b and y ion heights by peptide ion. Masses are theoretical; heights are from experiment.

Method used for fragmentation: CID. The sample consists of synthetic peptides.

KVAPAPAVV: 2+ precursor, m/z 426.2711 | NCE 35
m/z 217.155 (I=52) "y(2)"
m/z 228.171 (I=14) "b(2)"
m/z 282.679 (I=8) "b(6)^2"
m/z 288.192 (I=3) "y(3)"
m/z 299.208 (I=163) "b(3)"
m/z 318.197 (I=72) "b(7)^2"
m/z 367.732 (I=999) "b(8)^2"
m/z 385.245 (I=130) "y(4)"
m/z 396.261 (I=5) "b(4)"
m/z 456.282 (I=5) "y(5)"
m/z 467.298 (I=138) "b(5)"
m/z 553.334 (I=193) "y(6)"
m/z 564.350 (I=7) "b(6)"
m/z 624.372 (I=31) "y(7)"
m/z 635.388 (I=209) "b(7)"
m/z 723.440 (I=2) "y(8)"
m/z 734.456 (I=544) "b(8)"

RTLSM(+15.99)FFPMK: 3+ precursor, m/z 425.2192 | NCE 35
m/z 147.113 (I=178) "y(1)"
m/z 186.124 (I=16) "b(3)^2"
m/z 188.107 (I=28) "y(3)^2"
m/z 258.156 (I=44) "b(2)"
m/z 278.153 (I=77) "y(2)"
m/z 303.157 (I=121) "b(5)^2"
m/z 335.175 (I=218) "y(5)^2"
m/z 371.240 (I=292) "b(3)"
m/z 375.206 (I=999) "y(3)"
m/z 376.692 (I=405) "b(6)^2"
m/z 408.693 (I=756) "y(6)^2"
m/z 450.226 (I=560) "b(7)^2"
m/z 452.209 (I=136) "y(7)^2"
m/z 458.272 (I=287) "b(4)"
m/z 498.752 (I=445) "b(8)^2"
m/z 522.274 (I=434) "y(4)"
m/z 564.272 (I=371) "b(9)^2"
m/z 605.308 (I=337) "b(5)"
m/z 669.343 (I=607) "y(5)"
m/z 752.376 (I=337) "b(6)"
m/z 816.378 (I=27) "y(6)"
m/z 899.444 (I=30) "b(7)"
m/z 903.410 (I=7) "y(7)"
m/z 996.497 (I=5) "b(8)"

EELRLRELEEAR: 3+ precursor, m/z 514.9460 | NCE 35
m/z 175.119 (I=80) "y(1)"
m/z 188.103 (I=1) "y(3)^2"
m/z 246.156 (I=680) "y(2)"
m/z 259.092 (I=20) "b(2)"
m/z 309.166 (I=3) "y(5)^2"
m/z 321.184 (I=3) "b(5)^2"
m/z 372.177 (I=8) "b(3)"
m/z 375.199 (I=104) "y(3)"
m/z 399.235 (I=119) "b(6)^2"
m/z 451.738 (I=88) "y(7)^2"
m/z 463.756 (I=120) "b(7)^2"
m/z 504.241 (I=151) "y(4)"
m/z 508.280 (I=89) "y(8)^2"
m/z 520.298 (I=119) "b(8)^2"
m/z 528.278 (I=17) "b(4)"
m/z 584.820 (I=316) "b(9)^2"
m/z 586.331 (I=15) "y(9)^2"
m/z 617.325 (I=128) "y(5)"
m/z 642.873 (I=12) "y(10)^2"
m/z 649.341 (I=999) "b(10)^2"
m/z 684.859 (I=212) "b(11)^2"
m/z 707.394 (I=12) "y(11)^2"
m/z 746.368 (I=79) "y(6)"
m/z 797.463 (I=6) "b(6)"
m/z 902.469 (I=2) "y(7)"
m/z 926.505 (I=2) "b(7)"
m/z 1015.553 (I=1) "y(8)"
m/z 1039.589 (I=1) "b(8)"
m/z 1297.675 (I=3) "b(10)"

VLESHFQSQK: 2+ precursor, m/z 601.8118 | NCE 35
m/z 213.160 (I=314) "b(2)"
m/z 275.171 (I=53) "y(2)"
m/z 319.169 (I=4) "y(5)^2"
m/z 342.202 (I=130) "b(3)"
m/z 357.184 (I=39) "b(6)^2"
m/z 362.203 (I=328) "y(3)"
m/z 387.698 (I=191) "y(6)^2"
m/z 421.214 (I=21) "b(7)^2"
m/z 429.234 (I=40) "b(4)"
m/z 431.214 (I=302) "y(7)^2"
m/z 464.730 (I=30) "b(8)^2"
m/z 490.262 (I=269) "y(4)"
m/z 495.736 (I=966) "y(8)^2"
m/z 528.759 (I=59) "b(9)^2"
m/z 552.278 (I=759) "y(9)^2"
m/z 566.293 (I=345) "b(5)"
m/z 637.330 (I=662) "y(5)"
m/z 713.362 (I=259) "b(6)"
m/z 774.389 (I=458) "y(6)"
m/z 841.420 (I=372) "b(7)"
m/z 861.421 (I=999) "y(7)"
m/z 928.452 (I=116) "b(8)"
m/z 990.464 (I=880) "y(8)"
m/z 1056.511 (I=288) "b(9)"
m/z 1103.548 (I=36) "y(9)"

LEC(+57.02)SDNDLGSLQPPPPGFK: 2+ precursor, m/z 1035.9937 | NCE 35
m/z 294.181 (I=1) "y(2)"
m/z 351.203 (I=2) "y(3)"
m/z 403.165 (I=9) "b(3)"
m/z 448.255 (I=23) "y(4)"
m/z 490.197 (I=2) "b(4)"
m/z 490.782 (I=2) "y(9)^2"
m/z 534.298 (I=1) "y(10)^2"
m/z 545.308 (I=78) "y(5)"
m/z 562.809 (I=1) "y(11)^2"
m/z 605.224 (I=11) "b(5)"
m/z 619.351 (I=1) "y(12)^2"
m/z 642.361 (I=79) "y(6)"
m/z 719.266 (I=8) "b(6)"
m/z 739.414 (I=999) "y(7)"
m/z 791.399 (I=1) "y(15)^2"
m/z 834.293 (I=44) "b(7)"
m/z 867.472 (I=104) "y(8)"
m/z 914.930 (I=70) "y(17)^2"
m/z 947.378 (I=58) "b(8)"
m/z 979.452 (I=8) "y(18)^2"
m/z 980.556 (I=52) "y(9)"
m/z 1004.399 (I=27) "b(9)"
m/z 1067.588 (I=62) "y(10)"
m/z 1091.431 (I=29) "b(10)"
m/z 1124.610 (I=207) "y(11)"
m/z 1204.515 (I=62) "b(11)"
m/z 1237.694 (I=66) "y(12)"
m/z 1332.574 (I=437) "b(12)"
m/z 1352.721 (I=29) "y(13)"
m/z 1429.626 (I=28) "b(13)"
m/z 1466.764 (I=34) "y(14)"
m/z 1526.679 (I=15) "b(14)"
m/z 1581.791 (I=13) "y(15)"
m/z 1623.732 (I=14) "b(15)"
m/z 1668.823 (I=20) "y(16)"
m/z 1720.785 (I=1) "b(16)"
m/z 1777.806 (I=3) "b(17)"
m/z 1828.853 (I=2) "y(17)"
m/z 1924.875 (I=6) "b(18)"

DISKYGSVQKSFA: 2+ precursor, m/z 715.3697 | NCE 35
m/z 229.118 (I=77) "b(2)"
m/z 237.123 (I=50) "y(2)"
m/z 316.150 (I=77) "b(3)"
m/z 324.155 (I=55) "y(3)"
m/z 340.192 (I=17) "y(6)^2"
m/z 376.185 (I=11) "b(7)^2"
m/z 412.219 (I=19) "y(8)^2"
m/z 444.245 (I=124) "b(4)"
m/z 452.250 (I=309) "y(4)"
m/z 553.796 (I=41) "b(10)^2"
m/z 557.798 (I=325) "y(10)^2"
m/z 580.309 (I=312) "y(5)"
m/z 597.312 (I=565) "b(11)^2"
m/z 601.314 (I=645) "y(11)^2"
m/z 607.309 (I=384) "b(5)"
m/z 657.856 (I=971) "y(12)^2"
m/z 664.330 (I=195) "b(6)"
m/z 670.846 (I=812) "b(12)^2"
m/z 679.377 (I=380) "y(6)"
m/z 751.362 (I=157) "b(7)"
m/z 766.409 (I=168) "y(7)"
m/z 823.431 (I=800) "y(8)"
m/z 850.430 (I=189) "b(8)"
m/z 978.489 (I=365) "b(9)"
m/z 986.494 (I=999) "y(9)"
m/z 1106.584 (I=426) "b(10)"
m/z 1114.589 (I=100) "y(10)"
m/z 1193.616 (I=67) "b(11)"
m/z 1201.621 (I=186) "y(11)"
m/z 1314.705 (I=2) "y(12)"
m/z 1340.684 (I=2) "b(12)"

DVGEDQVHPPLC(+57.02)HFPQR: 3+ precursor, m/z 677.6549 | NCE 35
m/z 215.103 (I=25) "b(2)"
m/z 272.124 (I=8) "b(3)"
m/z 274.153 (I=1) "y(4)^2"
m/z 303.178 (I=1) "y(2)"
m/z 400.230 (I=24) "y(3)"
m/z 401.167 (I=15) "b(4)"
m/z 422.698 (I=2) "y(6)^2"
m/z 479.240 (I=1) "y(7)^2"
m/z 489.220 (I=2) "b(9)^2"
m/z 516.194 (I=11) "b(5)"
m/z 527.766 (I=9) "y(8)^2"
m/z 547.299 (I=22) "y(4)"
m/z 576.293 (I=247) "y(9)^2"
m/z 644.252 (I=9) "b(6)"
m/z 644.822 (I=101) "y(10)^2"
m/z 684.358 (I=6) "y(5)"
m/z 694.356 (I=34) "y(11)^2"
m/z 742.833 (I=36) "b(13)^2"
m/z 743.321 (I=36) "b(7)"
m/z 758.385 (I=46) "y(12)^2"
m/z 815.899 (I=246) "y(13)^2"
m/z 816.367 (I=246) "b(14)^2"
m/z 844.388 (I=7) "y(6)"
m/z 880.380 (I=109) "b(8)"
m/z 880.420 (I=109) "y(14)^2"
m/z 908.931 (I=999) "y(15)^2"
m/z 928.923 (I=9) "b(16)^2"
m/z 957.472 (I=2) "y(7)"
m/z 977.432 (I=2) "b(9)"
m/z 1054.525 (I=3) "y(8)"
m/z 1074.485 (I=1) "b(10)"
m/z 1151.578 (I=25) "y(9)"
m/z 1187.569 (I=3) "b(11)"
m/z 1288.637 (I=2) "y(10)"
m/z 1347.600 (I=2) "b(12)"
m/z 1484.659 (I=1) "b(13)"
m/z 1515.764 (I=1) "y(12)"
m/z 1631.727 (I=1) "b(14)"

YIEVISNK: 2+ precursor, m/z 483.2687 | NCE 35
m/z 147.113 (I=2) "y(1)"
m/z 231.140 (I=1) "y(4)^2"
m/z 261.156 (I=17) "y(2)"
m/z 277.155 (I=311) "b(2)"
m/z 345.195 (I=1) "y(6)^2"
m/z 348.188 (I=105) "y(3)"
m/z 401.737 (I=6) "y(7)^2"
m/z 406.197 (I=120) "b(3)"
m/z 461.272 (I=148) "y(4)"
m/z 505.266 (I=95) "b(4)"
m/z 560.340 (I=165) "y(5)"
m/z 618.350 (I=70) "b(5)"
m/z 689.383 (I=999) "y(6)"
m/z 705.382 (I=16) "b(6)"
m/z 802.467 (I=25) "y(7)"
m/z 819.425 (I=3) "b(7)"

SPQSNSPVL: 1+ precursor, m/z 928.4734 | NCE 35
m/z 313.151 (I=79) "b(3)"
m/z 328.223 (I=112) "y(3)"
m/z 400.183 (I=105) "b(4)"
m/z 415.255 (I=75) "y(4)"
m/z 514.226 (I=168) "b(5)"
m/z 529.298 (I=35) "y(5)"
m/z 601.258 (I=999) "b(6)"
m/z 616.330 (I=195) "y(6)"
m/z 698.310 (I=27) "b(7)"
m/z 744.389 (I=235) "y(7)"
m/z 797.379 (I=713) "b(8)"
m/z 841.441 (I=55) "y(8)"

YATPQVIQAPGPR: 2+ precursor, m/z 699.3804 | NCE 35
m/z 235.108 (I=10) "b(2)"
m/z 272.172 (I=3) "y(2)"
m/z 313.174 (I=1) "y(6)^2"
m/z 329.193 (I=4) "y(3)"
m/z 336.155 (I=35) "b(3)"
m/z 419.251 (I=1) "y(8)^2"
m/z 426.246 (I=139) "y(4)"
m/z 433.208 (I=1) "b(4)"
m/z 483.280 (I=8) "y(9)^2"
m/z 497.283 (I=110) "y(5)"
m/z 531.806 (I=999) "y(10)^2"
m/z 561.267 (I=11) "b(5)"
m/z 582.330 (I=347) "y(11)^2"
m/z 617.849 (I=2) "y(12)^2"
m/z 625.342 (I=134) "y(6)"
m/z 660.335 (I=66) "b(6)"
m/z 738.426 (I=174) "y(7)"
m/z 773.419 (I=47) "b(7)"
m/z 837.494 (I=68) "y(8)"
m/z 901.478 (I=46) "b(8)"
m/z 965.553 (I=26) "y(9)"
m/z 972.515 (I=64) "b(9)"
m/z 1062.605 (I=137) "y(10)"
m/z 1069.568 (I=3) "b(10)"
m/z 1126.589 (I=2) "b(11)"
m/z 1163.653 (I=10) "y(11)"
m/z 1223.642 (I=1) "b(12)"

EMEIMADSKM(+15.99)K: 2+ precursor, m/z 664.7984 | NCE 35
m/z 261.090 (I=42) "b(2)"
m/z 294.148 (I=57) "y(2)"
m/z 348.173 (I=4) "y(6)^2"
m/z 390.133 (I=155) "b(3)"
m/z 413.694 (I=22) "y(7)^2"
m/z 422.243 (I=28) "y(3)"
m/z 470.236 (I=79) "y(8)^2"
m/z 503.217 (I=121) "b(4)"
m/z 509.275 (I=261) "y(4)"
m/z 518.228 (I=8) "b(9)^2"
m/z 534.757 (I=207) "y(9)^2"
m/z 591.746 (I=21) "b(10)^2"
m/z 600.277 (I=128) "y(10)^2"
m/z 624.302 (I=999) "y(5)"
m/z 634.258 (I=76) "b(5)"
m/z 695.339 (I=360) "y(6)"
m/z 705.295 (I=38) "b(6)"
m/z 820.322 (I=68) "b(7)"
m/z 826.380 (I=607) "y(7)"
m/z 907.354 (I=17) "b(8)"
m/z 939.464 (I=238) "y(8)"
m/z 1035.448 (I=31) "b(9)"
m/z 1068.506 (I=107) "y(9)"
m/z 1182.484 (I=84) "b(10)"
m/z 1199.547 (I=3) "y(10)"

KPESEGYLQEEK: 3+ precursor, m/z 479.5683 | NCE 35
m/z 147.113 (I=25) "y(1)"
m/z 226.155 (I=26) "b(2)"
m/z 267.132 (I=84) "y(4)^2"
m/z 276.155 (I=65) "y(2)"
m/z 286.140 (I=7) "b(5)^2"
m/z 314.650 (I=118) "b(6)^2"
m/z 323.674 (I=470) "y(5)^2"
m/z 355.198 (I=37) "b(3)"
m/z 396.182 (I=297) "b(7)^2"
m/z 405.198 (I=323) "y(3)"
m/z 405.206 (I=323) "y(6)^2"
m/z 433.716 (I=123) "y(7)^2"
m/z 442.230 (I=19) "b(4)"
m/z 452.724 (I=528) "b(8)^2"
m/z 498.238 (I=13) "y(8)^2"
m/z 516.753 (I=247) "b(9)^2"
m/z 533.257 (I=999) "y(4)"
m/z 541.754 (I=9) "y(9)^2"
m/z 571.272 (I=100) "b(5)"
m/z 581.275 (I=59) "b(10)^2"
m/z 606.275 (I=13) "y(10)^2"
m/z 628.294 (I=309) "b(6)"
m/z 645.796 (I=110) "b(11)^2"
m/z 646.341 (I=754) "y(5)"
m/z 654.801 (I=5) "y(11)^2"
m/z 791.357 (I=490) "b(7)"
m/z 809.404 (I=30) "y(6)"
m/z 866.425 (I=24) "y(7)"
m/z 904.441 (I=61) "b(8)"
m/z 1032.500 (I=1) "b(9)"
m/z 1161.542 (I=1) "b(10)"

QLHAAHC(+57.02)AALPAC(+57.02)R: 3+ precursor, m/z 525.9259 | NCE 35
m/z 175.119 (I=7) "y(1)"
m/z 242.150 (I=16) "b(2)"
m/z 252.123 (I=159) "y(4)^2"
m/z 261.145 (I=3) "b(5)^2"
m/z 308.665 (I=27) "y(5)^2"
m/z 335.150 (I=10) "y(2)"
m/z 344.184 (I=3) "y(6)^2"
m/z 379.209 (I=22) "b(3)"
m/z 406.187 (I=33) "y(3)"
m/z 409.690 (I=33) "b(7)^2"
m/z 445.208 (I=149) "b(8)^2"
m/z 450.246 (I=12) "b(4)"
m/z 459.718 (I=111) "y(8)^2"
m/z 480.727 (I=342) "b(9)^2"
m/z 503.239 (I=999) "y(4)"
m/z 521.283 (I=62) "b(5)"
m/z 528.247 (I=87) "y(9)^2"
m/z 537.269 (I=253) "b(10)^2"
m/z 563.766 (I=79) "y(10)^2"
m/z 599.284 (I=105) "y(11)^2"
m/z 616.324 (I=170) "y(5)"
m/z 621.314 (I=11) "b(12)^2"
m/z 658.342 (I=45) "b(6)"
m/z 667.814 (I=333) "y(12)^2"
m/z 687.361 (I=199) "y(6)"
m/z 701.329 (I=11) "b(13)^2"
m/z 724.356 (I=19) "y(13)^2"
m/z 758.398 (I=84) "y(7)"
m/z 818.373 (I=4) "b(7)"
m/z 889.410 (I=1) "b(8)"
m/z 918.428 (I=22) "y(8)"
m/z 960.447 (I=12) "b(9)"
m/z 1055.487 (I=14) "y(9)"
m/z 1073.531 (I=25) "b(10)"
m/z 1126.524 (I=1) "y(10)"

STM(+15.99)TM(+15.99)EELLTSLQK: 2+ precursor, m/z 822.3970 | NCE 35
m/z 275.171 (I=70) "y(2)"
m/z 336.122 (I=20) "b(3)"
m/z 388.255 (I=112) "y(3)"
m/z 437.170 (I=20) "b(4)"
m/z 466.277 (I=10) "y(8)^2"
m/z 475.287 (I=654) "y(4)"
m/z 576.335 (I=999) "y(5)"
m/z 584.205 (I=63) "b(5)"
m/z 604.316 (I=9) "y(10)^2"
m/z 689.419 (I=492) "y(6)"
m/z 713.248 (I=68) "b(6)"
m/z 728.357 (I=484) "y(12)^2"
m/z 778.881 (I=173) "y(13)^2"
m/z 802.503 (I=310) "y(7)"
m/z 842.291 (I=53) "b(7)"
m/z 931.546 (I=237) "y(8)"
m/z 955.375 (I=152) "b(8)"
m/z 1060.589 (I=271) "y(9)"
m/z 1068.459 (I=310) "b(9)"
m/z 1169.506 (I=252) "b(10)"
m/z 1207.624 (I=122) "y(10)"
m/z 1256.538 (I=41) "b(11)"
m/z 1308.672 (I=211) "y(11)"
m/z 1369.623 (I=48) "b(12)"
m/z 1455.707 (I=13) "y(12)"
m/z 1497.681 (I=91) "b(13)"